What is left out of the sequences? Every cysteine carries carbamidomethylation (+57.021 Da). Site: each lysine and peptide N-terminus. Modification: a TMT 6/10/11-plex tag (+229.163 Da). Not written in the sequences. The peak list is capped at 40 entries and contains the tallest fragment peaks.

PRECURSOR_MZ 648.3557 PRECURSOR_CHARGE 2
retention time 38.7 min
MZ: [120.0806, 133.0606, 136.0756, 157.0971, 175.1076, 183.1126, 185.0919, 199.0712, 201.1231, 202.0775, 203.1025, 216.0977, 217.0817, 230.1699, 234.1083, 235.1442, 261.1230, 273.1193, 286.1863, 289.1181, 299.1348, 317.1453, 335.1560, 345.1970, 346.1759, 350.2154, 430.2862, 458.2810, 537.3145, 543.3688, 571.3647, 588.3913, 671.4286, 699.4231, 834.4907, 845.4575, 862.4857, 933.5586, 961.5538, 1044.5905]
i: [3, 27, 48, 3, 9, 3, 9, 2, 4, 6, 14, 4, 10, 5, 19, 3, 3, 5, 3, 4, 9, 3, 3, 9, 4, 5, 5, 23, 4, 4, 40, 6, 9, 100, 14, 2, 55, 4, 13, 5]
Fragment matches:
y1 +N 133.0606
y2 +T 234.1083
y3 +T 335.1560
b1 +D 345.1970
b2 +L 458.2810
b3 +L 571.3647
b4 +Q 699.4231
b5 +Y 862.4857
b6 +V 961.5538
y2-H2O 216.0977
y2-NH3 217.0817
y3-H2O 317.1453
b5-NH3 845.4575
b7-H2O 1044.5905
a2 430.2862
a3 543.3688
a4 671.4286
a5 834.4907
a6 933.5586
int. TT-CO 175.1076
int. VT-H2O 183.1126
int. TT-H2O 185.0919
int. VT 201.1231
int. TT 203.1025
imm Y 136.0756
tag ion 230.1699
Sequences that fit:
#1 DLLQYVTTN [secure, 99%]
Chemical formula: C55[13C]4H95N12[15N]O19
Cleavages seen: 8 of 8
Termini: one end was not made by the enzyme
Order taken from the database: none

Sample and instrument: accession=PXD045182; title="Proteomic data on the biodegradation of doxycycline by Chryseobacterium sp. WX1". In terms of species, the sample is from Chryseobacterium sp. P567. The enzyme used for digestion was trypsin. Which instrument and fragmentation? Orbitrap Exploris 480 and HCD.